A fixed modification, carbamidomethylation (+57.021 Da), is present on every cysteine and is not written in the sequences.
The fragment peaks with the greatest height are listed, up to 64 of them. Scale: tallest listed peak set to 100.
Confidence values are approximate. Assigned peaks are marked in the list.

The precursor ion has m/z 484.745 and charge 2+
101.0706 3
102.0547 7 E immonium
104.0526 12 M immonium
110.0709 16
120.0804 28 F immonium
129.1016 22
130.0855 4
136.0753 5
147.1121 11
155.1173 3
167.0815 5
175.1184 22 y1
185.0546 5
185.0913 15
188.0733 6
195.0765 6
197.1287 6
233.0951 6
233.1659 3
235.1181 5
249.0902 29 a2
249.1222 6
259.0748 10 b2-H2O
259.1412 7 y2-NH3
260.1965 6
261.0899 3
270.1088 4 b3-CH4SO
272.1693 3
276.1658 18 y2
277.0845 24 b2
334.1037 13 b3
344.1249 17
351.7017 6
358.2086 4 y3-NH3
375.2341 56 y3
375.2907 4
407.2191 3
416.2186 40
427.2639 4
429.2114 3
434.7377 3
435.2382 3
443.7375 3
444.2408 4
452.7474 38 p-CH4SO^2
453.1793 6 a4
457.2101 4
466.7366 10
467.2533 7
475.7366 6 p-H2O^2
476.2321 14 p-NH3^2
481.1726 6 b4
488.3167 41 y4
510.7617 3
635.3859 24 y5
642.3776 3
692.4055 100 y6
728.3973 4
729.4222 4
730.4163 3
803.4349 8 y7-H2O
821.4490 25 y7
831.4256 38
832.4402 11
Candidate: M(ox)EGFIVTR
Probability correct: 0.99
Mods: oxidation on M1; Matched intensity: 61%; Backbone bonds with an ion: 7 of 7; Neutral mass: 967.475 Da; Order taken from the database: none

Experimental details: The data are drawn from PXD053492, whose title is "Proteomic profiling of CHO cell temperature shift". This one is from Cricetulus griseus. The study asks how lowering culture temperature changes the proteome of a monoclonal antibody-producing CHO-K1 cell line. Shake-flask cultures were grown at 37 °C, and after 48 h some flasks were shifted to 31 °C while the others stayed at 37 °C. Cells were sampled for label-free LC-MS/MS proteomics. Conditions of this sample: strain: CHO-K1 (monoclonal antibody producing); material: cells; medium: SFM-II; treatment: temperature shift to 31 °C. Proteolytic enzyme: trypsin. Measured on Orbitrap Eclipse (HCD).